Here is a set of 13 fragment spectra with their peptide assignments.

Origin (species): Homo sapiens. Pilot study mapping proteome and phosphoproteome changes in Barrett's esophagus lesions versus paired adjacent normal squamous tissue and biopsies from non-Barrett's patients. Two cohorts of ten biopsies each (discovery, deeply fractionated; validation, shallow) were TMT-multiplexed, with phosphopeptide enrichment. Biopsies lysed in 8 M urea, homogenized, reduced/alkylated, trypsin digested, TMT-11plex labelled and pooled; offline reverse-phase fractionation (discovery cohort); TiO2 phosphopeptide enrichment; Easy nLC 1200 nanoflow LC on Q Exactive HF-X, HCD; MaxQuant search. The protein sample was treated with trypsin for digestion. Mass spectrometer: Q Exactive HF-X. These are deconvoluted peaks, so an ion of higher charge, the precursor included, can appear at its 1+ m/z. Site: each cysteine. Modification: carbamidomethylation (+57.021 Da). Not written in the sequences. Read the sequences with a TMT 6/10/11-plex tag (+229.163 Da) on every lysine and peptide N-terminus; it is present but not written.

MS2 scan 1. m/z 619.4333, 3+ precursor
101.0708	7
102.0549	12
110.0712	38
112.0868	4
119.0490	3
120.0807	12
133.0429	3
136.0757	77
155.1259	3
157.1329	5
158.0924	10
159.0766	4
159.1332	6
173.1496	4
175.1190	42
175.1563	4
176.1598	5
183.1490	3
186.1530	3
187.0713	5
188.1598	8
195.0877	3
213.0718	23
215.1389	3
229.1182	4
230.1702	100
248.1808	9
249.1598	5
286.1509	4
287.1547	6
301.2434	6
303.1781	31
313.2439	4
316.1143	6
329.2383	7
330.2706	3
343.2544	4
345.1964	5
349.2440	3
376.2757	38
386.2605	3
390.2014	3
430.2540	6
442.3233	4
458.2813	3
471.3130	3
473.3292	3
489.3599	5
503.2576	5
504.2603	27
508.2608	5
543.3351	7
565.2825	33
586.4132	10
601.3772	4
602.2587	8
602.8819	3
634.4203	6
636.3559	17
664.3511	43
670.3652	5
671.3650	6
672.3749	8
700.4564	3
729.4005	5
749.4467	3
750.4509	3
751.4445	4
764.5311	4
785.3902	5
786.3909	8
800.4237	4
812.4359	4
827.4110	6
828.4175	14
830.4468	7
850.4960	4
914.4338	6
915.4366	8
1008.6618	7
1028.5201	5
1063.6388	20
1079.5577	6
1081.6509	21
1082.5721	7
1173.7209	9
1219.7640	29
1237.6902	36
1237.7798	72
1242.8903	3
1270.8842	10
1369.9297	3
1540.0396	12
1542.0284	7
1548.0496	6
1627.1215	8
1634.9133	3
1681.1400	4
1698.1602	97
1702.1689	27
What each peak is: 230.1702 = intact tag, 376.2757 = y1, 1270.8842 = b5, 586.4132 = y3, 329.2383 = b1, 301.2434 = a1, 489.3599 = y2, 764.5311 = y7 2+, 442.3233 = b2, 700.4564 = y4, 1242.8903 = a5
Best match: VLKKNPLK, fairly confident
Bonds covered: 6 of 7
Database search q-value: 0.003

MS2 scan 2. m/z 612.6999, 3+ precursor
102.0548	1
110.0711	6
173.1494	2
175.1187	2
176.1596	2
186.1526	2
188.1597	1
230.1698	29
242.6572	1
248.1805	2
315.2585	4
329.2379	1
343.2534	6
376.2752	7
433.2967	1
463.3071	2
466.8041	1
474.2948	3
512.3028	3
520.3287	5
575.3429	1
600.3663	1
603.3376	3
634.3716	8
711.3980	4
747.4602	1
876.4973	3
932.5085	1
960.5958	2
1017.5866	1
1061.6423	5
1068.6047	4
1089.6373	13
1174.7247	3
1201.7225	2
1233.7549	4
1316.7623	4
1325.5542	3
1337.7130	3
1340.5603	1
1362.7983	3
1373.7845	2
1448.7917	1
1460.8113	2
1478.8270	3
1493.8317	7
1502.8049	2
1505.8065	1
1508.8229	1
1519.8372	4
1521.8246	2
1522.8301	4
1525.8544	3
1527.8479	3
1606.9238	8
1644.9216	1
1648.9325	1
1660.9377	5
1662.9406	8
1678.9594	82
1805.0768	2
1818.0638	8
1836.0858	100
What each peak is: 1836.0858 = prec, 230.1698 = intact tag, 1089.6373 = b5, 634.3716 = y4, 1493.8317 = y9, 376.2752 = y1, 343.2534 = b1, 1061.6423 = a5, 520.3287 = y3, 1316.7623 = b7, 315.2585 = a1, 1233.7549 = y7, 1362.7983 = y8, 603.3376 = b3, 876.4973 = y6, 474.2948 = b2, 960.5958 = b4, 1460.8113 = b9, 463.3071 = y2, 1373.7845 = b8, 747.4602 = y5, 102.0548 = immonium E, 575.3429 = a3
Best match: LMEKEINGSK, confident
Bonds covered: 9 of 9
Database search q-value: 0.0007

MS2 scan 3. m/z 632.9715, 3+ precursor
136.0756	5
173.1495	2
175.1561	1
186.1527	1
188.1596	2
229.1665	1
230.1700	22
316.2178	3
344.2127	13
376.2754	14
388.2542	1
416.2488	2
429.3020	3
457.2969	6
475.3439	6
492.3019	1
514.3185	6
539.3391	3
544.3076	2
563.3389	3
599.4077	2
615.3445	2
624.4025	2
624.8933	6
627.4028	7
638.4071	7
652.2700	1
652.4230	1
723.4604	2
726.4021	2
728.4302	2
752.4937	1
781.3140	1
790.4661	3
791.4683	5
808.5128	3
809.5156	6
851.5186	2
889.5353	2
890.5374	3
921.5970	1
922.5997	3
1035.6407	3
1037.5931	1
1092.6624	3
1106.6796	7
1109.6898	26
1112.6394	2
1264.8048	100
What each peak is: 230.1700 = intact tag, 136.0756 = immonium Y, 563.3389 = b3, 726.4021 = b4, 781.3140 = y6, 652.2700 = y5, 492.3019 = b2
Best match: VYAYYNLEESCTR, fairly confident
Bonds covered: 5 of 12
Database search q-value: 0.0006

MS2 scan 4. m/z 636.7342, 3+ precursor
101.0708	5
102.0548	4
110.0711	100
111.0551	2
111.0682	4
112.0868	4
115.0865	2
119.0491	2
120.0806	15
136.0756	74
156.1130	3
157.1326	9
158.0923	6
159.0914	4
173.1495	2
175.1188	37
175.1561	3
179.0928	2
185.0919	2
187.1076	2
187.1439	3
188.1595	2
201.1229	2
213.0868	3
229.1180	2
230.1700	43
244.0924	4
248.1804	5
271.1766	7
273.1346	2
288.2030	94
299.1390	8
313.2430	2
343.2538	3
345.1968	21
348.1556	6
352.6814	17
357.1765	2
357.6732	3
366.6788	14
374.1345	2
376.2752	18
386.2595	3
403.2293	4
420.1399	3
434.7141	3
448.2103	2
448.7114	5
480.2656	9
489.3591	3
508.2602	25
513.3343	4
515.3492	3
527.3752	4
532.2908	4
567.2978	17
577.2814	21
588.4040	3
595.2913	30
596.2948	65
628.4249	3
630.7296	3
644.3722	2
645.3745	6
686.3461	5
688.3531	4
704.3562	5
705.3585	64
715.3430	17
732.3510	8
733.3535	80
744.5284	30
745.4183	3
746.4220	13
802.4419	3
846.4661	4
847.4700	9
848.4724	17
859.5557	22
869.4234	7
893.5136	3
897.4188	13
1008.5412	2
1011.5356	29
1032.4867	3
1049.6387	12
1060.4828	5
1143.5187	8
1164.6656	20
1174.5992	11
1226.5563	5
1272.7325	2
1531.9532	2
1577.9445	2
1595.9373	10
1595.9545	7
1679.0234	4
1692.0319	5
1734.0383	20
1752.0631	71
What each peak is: 230.1700 = intact tag, 175.1188 = y1, 744.5284 = y4, 859.5557 = y5, 1164.6656 = b6, 120.0806 = immonium F, 1049.6387 = b5, 158.0923 = y1-NH3, 112.0868 = immonium R-NH3, 630.7296 = prec-H2O 3+, 515.3492 = y2-NH3, 1531.9532 = y9
Best match: FKSLDDVIKR, fairly confident
Bonds covered: 4 of 9
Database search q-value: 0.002

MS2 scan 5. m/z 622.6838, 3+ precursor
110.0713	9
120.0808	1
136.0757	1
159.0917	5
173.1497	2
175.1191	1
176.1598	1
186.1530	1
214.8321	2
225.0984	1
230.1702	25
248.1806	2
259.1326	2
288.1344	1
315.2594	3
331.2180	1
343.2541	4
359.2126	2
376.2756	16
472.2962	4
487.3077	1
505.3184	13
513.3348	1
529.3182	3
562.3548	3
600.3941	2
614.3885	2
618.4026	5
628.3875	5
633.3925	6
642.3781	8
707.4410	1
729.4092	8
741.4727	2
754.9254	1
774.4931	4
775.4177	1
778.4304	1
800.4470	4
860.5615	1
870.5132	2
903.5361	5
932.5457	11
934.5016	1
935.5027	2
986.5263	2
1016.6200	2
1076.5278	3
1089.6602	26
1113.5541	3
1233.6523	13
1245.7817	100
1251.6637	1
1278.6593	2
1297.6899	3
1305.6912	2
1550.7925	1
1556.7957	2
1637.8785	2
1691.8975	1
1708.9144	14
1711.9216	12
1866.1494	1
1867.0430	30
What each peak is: 230.1702 = intact tag, 376.2756 = y1, 1233.6523 = b6, 932.5457 = b4, 633.3925 = y3, 159.0917 = immonium W, 562.3548 = y2, 359.2126 = b1, 331.2180 = a1, 934.5016 = y5
Best match: ETKDWDAWK, fairly confident
Bonds covered: 5 of 8
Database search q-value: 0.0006

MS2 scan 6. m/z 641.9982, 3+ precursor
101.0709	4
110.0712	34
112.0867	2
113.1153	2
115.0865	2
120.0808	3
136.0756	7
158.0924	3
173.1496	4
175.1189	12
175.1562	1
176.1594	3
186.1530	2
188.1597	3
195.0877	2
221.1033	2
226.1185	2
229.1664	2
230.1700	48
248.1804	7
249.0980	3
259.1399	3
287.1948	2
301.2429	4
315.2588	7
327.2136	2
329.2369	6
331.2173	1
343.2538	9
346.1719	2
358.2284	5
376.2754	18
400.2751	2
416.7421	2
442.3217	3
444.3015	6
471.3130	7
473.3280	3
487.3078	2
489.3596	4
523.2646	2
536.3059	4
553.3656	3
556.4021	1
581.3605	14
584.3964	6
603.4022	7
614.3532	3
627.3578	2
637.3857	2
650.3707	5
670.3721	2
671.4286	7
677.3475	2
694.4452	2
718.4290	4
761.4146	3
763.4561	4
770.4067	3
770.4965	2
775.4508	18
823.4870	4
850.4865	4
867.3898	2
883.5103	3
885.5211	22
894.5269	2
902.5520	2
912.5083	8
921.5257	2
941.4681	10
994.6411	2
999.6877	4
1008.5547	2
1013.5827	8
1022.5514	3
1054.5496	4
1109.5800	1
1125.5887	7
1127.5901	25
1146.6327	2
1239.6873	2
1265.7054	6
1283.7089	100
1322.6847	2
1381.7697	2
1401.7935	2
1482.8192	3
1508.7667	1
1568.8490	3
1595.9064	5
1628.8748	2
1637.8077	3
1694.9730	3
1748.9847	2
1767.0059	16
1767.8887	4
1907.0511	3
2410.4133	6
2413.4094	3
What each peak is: 230.1700 = intact tag, 110.0712 = immonium H, 581.3605 = b3, 175.1189 = y1, 136.0756 = immonium Y, 444.3015 = b2, 823.4870 = b5, 158.0924 = y1-NH3, 553.3656 = a3, 120.0808 = immonium F, 694.4452 = b4, 894.5269 = b6, 112.0867 = immonium R-NH3, 867.3898 = y7, 523.2646 = y4, 331.2173 = b1
Best match: TLHIEAYNETFSNR, confident
Bonds covered: 9 of 13
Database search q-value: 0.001

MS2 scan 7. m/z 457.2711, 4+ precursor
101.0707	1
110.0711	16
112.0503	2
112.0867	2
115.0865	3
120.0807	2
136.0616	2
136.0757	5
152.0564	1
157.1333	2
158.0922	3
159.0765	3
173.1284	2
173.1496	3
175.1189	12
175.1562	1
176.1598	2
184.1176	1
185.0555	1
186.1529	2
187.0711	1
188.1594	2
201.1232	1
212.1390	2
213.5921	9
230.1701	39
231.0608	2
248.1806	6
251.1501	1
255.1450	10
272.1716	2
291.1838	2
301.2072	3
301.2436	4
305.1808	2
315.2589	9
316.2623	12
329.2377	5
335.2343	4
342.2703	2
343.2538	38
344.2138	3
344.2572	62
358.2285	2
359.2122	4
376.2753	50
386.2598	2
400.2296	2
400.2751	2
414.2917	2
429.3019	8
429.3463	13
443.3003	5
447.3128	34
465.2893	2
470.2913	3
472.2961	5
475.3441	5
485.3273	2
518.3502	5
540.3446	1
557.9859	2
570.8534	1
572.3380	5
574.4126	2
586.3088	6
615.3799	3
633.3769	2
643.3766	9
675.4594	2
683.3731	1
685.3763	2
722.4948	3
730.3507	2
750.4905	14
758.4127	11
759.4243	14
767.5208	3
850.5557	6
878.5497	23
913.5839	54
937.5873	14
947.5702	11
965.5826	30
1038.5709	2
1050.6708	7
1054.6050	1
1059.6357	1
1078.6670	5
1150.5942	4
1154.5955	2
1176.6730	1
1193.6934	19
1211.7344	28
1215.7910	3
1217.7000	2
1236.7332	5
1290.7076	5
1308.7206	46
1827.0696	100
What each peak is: 376.2753 = y1, 1308.7206 = b7, 230.1701 = intact tag, 447.3128 = y2, 965.5826 = b4, 878.5497 = b3, 1193.6934 = b6, 937.5873 = a4, 750.4905 = b2, 947.5702 = b4-H2O, 429.3019 = y2-H2O, 1050.6708 = a5, 850.5557 = a3, 1078.6670 = b5, 518.3502 = y3, 136.0757 = immonium Y, 1290.7076 = b7-H2O, 359.2122 = y9 4+, 722.4948 = a2, 633.3769 = y4, 1176.6730 = b6-NH3, 101.0707 = immonium Q
Best match: YKQSLDDAAK, confident
Bonds covered: 9 of 9
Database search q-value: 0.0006

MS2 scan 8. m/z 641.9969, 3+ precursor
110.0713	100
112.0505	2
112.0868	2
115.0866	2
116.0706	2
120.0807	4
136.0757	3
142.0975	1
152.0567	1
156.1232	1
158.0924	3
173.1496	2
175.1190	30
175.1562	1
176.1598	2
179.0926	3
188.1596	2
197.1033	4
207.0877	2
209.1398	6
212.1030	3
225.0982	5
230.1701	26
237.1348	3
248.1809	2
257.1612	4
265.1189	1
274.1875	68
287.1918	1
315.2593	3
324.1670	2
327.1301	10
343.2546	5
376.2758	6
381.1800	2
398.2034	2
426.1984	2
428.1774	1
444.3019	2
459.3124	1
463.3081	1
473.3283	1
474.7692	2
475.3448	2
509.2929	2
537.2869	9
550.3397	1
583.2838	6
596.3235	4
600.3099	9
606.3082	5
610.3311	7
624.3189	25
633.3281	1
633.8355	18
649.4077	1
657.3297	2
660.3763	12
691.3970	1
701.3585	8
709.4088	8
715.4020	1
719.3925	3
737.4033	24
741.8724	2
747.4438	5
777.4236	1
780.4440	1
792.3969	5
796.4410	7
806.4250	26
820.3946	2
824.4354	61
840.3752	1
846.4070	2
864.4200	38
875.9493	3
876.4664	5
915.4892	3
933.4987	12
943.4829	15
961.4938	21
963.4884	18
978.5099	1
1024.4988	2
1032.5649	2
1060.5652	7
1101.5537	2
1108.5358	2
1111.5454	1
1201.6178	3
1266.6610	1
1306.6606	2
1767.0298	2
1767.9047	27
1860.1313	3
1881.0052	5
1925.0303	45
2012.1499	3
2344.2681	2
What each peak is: 110.0713 = immonium H, 274.1875 = y2, 824.4354 = b6, 864.4200 = y7, 175.1190 = y1, 230.1701 = intact tag, 806.4250 = b6-H2O, 624.3189 = b4, 737.4033 = b5, 961.4938 = b7, 963.4884 = y8, 943.4829 = b7-H2O, 933.4987 = a7, 327.1301 = internal PND, 600.3099 = y5, 537.2869 = b3, 709.4088 = a5, 701.3585 = y6, 796.4410 = a6, 1060.5652 = b8, 583.2838 = y5-NH3, 209.1398 = internal HV-CO, 606.3082 = b4-H2O, 225.0982 = internal SH, 197.1033 = internal SH-CO, 596.3235 = a4, 257.1612 = y2-NH3, 237.1348 = internal HV, 158.0924 = y1-NH3, 136.0757 = immonium Y, 212.1030 = internal PN, 719.3925 = b5-H2O, 112.0868 = immonium R-NH3, 426.1984 = internal PNDV, 509.2929 = a3, 846.4070 = y7-H2O, 1032.5649 = a8, 207.0877 = internal SH-H2O, 1306.6606 = b10-H2O, 324.1670 = internal SHV, 287.1918 = b1, 265.1189 = internal YT, 428.1774 = internal TPND
Best match: GSYSLSHVYTPNDVR, confident
Bonds covered: 11 of 14
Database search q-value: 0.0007

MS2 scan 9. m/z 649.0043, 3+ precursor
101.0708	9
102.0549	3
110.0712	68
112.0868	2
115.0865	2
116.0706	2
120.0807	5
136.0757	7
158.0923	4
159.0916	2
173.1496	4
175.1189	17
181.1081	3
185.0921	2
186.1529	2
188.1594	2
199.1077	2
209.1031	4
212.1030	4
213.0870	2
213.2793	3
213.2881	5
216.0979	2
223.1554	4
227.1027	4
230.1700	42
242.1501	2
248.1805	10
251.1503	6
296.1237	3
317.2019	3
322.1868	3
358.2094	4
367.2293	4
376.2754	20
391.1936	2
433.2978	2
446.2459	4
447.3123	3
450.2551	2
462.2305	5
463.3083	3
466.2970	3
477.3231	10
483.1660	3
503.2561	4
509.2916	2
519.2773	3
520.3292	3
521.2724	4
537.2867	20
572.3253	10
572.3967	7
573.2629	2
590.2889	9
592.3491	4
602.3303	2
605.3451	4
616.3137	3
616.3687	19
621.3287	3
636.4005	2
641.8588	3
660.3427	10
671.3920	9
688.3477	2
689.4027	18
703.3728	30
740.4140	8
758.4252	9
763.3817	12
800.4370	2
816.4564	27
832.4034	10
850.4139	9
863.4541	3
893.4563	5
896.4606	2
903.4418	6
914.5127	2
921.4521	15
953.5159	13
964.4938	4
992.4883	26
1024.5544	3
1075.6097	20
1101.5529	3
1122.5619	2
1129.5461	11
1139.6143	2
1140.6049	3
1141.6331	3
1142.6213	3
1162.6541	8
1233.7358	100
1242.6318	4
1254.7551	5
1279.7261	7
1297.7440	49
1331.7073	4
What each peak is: 110.0712 = immonium H, 230.1700 = intact tag, 703.3728 = y6, 816.4564 = y7, 992.4883 = b8, 537.2867 = b3, 175.1189 = y1, 921.4521 = b7, 953.5159 = y8, 763.3817 = b5, 1129.5461 = b9, 832.4034 = b6-H2O, 101.0708 = immonium Q, 590.2889 = y5, 850.4139 = b6, 136.0757 = immonium Y, 903.4418 = b7-H2O, 462.2305 = y4, 893.4563 = a7, 158.0923 = y1-NH3, 1242.6318 = b10, 964.4938 = a8, 1024.5544 = y9, 1101.5529 = a9, 322.1868 = internal AHL, 519.2773 = b3-H2O, 102.0549 = immonium E, 112.0868 = immonium R-NH3, 573.2629 = y5-NH3, 509.2916 = a3, 391.1936 = y3, 450.2551 = b2
Best match: YGSPESAAHLIQASER, confident
Bonds covered: 12 of 15
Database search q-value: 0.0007

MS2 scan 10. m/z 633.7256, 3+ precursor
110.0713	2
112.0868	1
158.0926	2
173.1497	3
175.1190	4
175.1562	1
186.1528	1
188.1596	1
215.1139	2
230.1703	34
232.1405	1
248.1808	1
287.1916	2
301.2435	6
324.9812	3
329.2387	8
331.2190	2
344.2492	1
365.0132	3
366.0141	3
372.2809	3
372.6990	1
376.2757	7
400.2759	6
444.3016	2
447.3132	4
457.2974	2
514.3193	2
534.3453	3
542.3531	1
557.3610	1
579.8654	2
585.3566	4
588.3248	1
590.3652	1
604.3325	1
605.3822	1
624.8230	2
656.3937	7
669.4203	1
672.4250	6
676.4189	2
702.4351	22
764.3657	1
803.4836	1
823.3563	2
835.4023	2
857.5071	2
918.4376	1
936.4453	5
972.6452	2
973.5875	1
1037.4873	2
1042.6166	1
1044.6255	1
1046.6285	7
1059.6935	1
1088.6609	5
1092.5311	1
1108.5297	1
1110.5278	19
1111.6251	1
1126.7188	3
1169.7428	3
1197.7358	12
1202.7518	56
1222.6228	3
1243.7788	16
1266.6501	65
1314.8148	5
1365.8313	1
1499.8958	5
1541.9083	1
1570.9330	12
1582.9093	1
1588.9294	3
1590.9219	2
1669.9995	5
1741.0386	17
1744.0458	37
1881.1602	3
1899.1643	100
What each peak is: 1899.1643 = prec, 230.1703 = intact tag, 702.4351 = y5, 1243.7788 = y8, 1197.7358 = b9, 1570.9330 = y13, 329.2387 = b1, 376.2757 = y1, 656.3937 = b6, 301.2435 = a1, 400.2759 = b2, 1499.8958 = y12, 1314.8148 = y9, 585.3566 = b5, 447.3132 = y2, 534.3453 = y3, 372.2809 = a2, 1169.7428 = a9, 457.2974 = b3, 514.3193 = b4, 605.3822 = y4, 1365.8313 = b11, 1059.6935 = y6, 557.3610 = a5, 542.3531 = internal PSK, 590.3652 = b9-H2O 2+
Best match: VAGGAAPSKPASAK, confident
Bonds covered: 12 of 13
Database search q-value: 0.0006

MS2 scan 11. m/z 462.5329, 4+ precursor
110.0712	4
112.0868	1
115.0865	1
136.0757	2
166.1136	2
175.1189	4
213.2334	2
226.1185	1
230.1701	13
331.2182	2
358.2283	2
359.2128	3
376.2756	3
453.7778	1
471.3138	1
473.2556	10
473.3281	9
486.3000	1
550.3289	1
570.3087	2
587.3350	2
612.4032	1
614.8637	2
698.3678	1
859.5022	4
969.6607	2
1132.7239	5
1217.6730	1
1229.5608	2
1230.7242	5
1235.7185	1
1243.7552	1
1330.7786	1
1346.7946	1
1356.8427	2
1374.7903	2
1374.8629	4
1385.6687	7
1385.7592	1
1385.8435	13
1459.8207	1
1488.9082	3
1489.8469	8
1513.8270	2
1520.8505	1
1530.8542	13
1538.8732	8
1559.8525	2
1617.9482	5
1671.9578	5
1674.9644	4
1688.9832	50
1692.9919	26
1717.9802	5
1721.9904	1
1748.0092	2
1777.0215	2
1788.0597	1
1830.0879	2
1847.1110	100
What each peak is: 1847.1110 = prec, 230.1701 = intact tag, 473.2556 = b2, 473.3281 = y2, 1132.7239 = y5-NH3, 1374.8629 = y7, 1488.9082 = y8, 359.2128 = b1, 376.2756 = y1, 1374.7903 = b7, 969.6607 = y4-NH3, 136.0757 = immonium Y, 570.3087 = b3, 331.2182 = a1, 1346.7946 = a7, 112.0868 = immonium R-NH3, 612.4032 = y3-NH3, 698.3678 = b4
Best match: ENPQYKRPK, fairly confident
Bonds covered: 6 of 8
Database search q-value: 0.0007

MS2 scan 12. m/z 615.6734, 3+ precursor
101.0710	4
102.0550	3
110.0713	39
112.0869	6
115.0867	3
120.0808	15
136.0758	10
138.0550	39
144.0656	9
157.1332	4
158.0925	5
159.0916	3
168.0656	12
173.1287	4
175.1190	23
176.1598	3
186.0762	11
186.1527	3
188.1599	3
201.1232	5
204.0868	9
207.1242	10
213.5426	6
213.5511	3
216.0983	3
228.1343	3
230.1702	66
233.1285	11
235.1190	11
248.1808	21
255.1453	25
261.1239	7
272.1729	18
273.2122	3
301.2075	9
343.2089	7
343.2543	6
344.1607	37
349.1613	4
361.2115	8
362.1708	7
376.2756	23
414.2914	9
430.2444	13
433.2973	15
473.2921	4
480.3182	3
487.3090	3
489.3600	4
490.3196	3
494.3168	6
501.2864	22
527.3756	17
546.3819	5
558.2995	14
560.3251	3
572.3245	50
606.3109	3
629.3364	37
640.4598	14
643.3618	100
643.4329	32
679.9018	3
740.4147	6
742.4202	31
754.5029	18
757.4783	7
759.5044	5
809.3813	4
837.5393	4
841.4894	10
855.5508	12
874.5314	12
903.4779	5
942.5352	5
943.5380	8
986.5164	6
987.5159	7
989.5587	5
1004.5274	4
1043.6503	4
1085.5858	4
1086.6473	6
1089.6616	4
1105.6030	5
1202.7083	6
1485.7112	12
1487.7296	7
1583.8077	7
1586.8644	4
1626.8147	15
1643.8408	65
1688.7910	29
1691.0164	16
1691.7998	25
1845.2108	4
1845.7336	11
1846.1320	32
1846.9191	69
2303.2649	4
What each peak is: 643.3618 = b5, 230.1702 = intact tag, 572.3245 = b4, 344.1607 = internal PYT-H2O, 629.3364 = y6, 742.4202 = y7, 255.1453 = y2-NH3, 175.1190 = y1, 501.2864 = b3, 272.1729 = y2, 558.2995 = y5, 841.4894 = y8, 136.0758 = immonium Y, 301.2075 = b1, 362.1708 = internal PYT, 343.2089 = y3, 112.0869 = immonium R-NH3, 740.4147 = b6, 986.5164 = b8-H2O, 158.0925 = y1-NH3, 942.5352 = y9, 903.4779 = b7, 1105.6030 = y10, 473.2921 = a3, 101.0710 = immonium Q, 1004.5274 = b8, 1085.5858 = b9-H2O, 102.0550 = immonium E, 273.2122 = a1
Best match: AEAAAPYTVLAQSAPR, confident
Bonds covered: 13 of 15
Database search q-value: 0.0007

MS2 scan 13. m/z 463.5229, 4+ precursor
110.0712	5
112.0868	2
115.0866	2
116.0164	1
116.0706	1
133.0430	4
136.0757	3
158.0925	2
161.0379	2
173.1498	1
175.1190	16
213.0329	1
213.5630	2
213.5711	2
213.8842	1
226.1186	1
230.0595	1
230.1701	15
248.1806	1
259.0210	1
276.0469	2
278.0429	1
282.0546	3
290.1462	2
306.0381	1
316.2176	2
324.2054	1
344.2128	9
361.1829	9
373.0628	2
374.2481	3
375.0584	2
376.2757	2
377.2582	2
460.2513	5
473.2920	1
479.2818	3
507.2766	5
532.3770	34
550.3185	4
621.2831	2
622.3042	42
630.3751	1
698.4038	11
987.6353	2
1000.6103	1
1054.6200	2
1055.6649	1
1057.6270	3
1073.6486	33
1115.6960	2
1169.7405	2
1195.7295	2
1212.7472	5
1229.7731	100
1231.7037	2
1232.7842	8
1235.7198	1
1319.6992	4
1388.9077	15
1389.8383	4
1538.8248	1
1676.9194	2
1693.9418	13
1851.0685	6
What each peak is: 1229.7731 = y6, 622.3042 = b3, 532.3770 = y2, 175.1190 = y1, 230.1701 = intact tag, 698.4038 = internal DPQK, 344.2128 = b1, 1851.0685 = prec, 507.2766 = b2, 1212.7472 = y6-NH3, 1319.6992 = b7, 136.0757 = immonium Y, 479.2818 = a2, 158.0925 = y1-NH3, 112.0868 = immonium R-NH3, 987.6353 = y4-NH3, 1115.6960 = y5-NH3, 316.2176 = a1, 324.2054 = y3 2+, 473.2920 = internal KD, 1055.6649 = internal PQKDK, 226.1186 = internal PQ, 630.3751 = y3-NH3
Best match: NYDPQKDKR, confident
Bonds covered: 6 of 8
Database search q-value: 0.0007